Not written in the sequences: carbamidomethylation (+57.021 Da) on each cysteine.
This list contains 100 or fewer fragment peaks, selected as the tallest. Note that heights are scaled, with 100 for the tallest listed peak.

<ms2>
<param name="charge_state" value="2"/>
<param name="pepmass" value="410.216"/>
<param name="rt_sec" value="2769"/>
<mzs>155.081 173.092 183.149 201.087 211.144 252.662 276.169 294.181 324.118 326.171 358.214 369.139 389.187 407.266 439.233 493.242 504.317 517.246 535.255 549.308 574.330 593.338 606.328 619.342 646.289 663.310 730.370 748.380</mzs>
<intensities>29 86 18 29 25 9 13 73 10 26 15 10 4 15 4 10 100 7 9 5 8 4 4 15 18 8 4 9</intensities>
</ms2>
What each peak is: y2 (294.181) | y3 (407.266) | y4 (504.317) | y4^2+ (252.662) | y5 (619.342) | y6 (748.380) | b2 (201.087) | y2-H2O (276.169) | y6-H2O (730.370) | a2 (173.092) | PL-CO internal (183.149) | PL internal (211.144) | DPL internal (326.171) | PLF internal (358.214)
First choice: AEDPLFK (99%)
PTMs: none
Calculated monoisotopic mass: 818.4174 Da
Bonds covered: 5 of 6
Protein match: Fetuin B (fetub, A0A1S3KK24)
Measured neutral mass: 818.417 Da
Specificity: one end was not made by the enzyme

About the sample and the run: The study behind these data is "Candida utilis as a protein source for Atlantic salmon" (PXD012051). The sample analysed here came from Salmo salar. Sample conditions: material: blood plasma. The peptides result from digestion with trypsin. MS instrument: Q Exactive.